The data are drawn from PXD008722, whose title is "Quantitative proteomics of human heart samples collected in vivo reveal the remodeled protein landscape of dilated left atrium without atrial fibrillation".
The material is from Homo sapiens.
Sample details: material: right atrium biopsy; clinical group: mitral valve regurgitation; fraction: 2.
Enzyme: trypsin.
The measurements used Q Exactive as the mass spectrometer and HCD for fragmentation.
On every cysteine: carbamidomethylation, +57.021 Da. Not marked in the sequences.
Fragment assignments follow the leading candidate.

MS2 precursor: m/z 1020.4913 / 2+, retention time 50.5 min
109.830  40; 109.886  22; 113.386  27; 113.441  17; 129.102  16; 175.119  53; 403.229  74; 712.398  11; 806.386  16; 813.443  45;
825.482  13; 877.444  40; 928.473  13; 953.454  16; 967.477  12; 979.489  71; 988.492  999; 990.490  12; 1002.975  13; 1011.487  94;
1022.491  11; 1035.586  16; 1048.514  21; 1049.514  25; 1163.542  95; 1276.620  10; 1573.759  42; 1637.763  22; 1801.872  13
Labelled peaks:
| m/z | ion |
|---|---|
| 175.119 | y1+ +R |
| 403.229 | y3+ +VE |
| 877.444 | y7+ |
| 806.386 | b6+ |
| 1048.514 | b8+ +IE |
| 1163.542 | b9+ +D |
| 1276.620 | b10+ +L |
| 1637.763 | b13+ +M(ox)VD |
| 813.443 | y7-CH4SO+ |
| 928.473 | y8-CH4SO+ |
| 1573.759 | b13-CH4SO+ |
| 1801.872 | b15-CH4SO+ |
| 988.492 | prec-CH4SO++ |
| 1011.487 | prec-H2O++ |
| 1049.514 | b8+ isotope |
Peptide: (fo)-HRLQNEIEDLM(ox)VDVER [outside chance]
Neutral mass: 2038.968 Da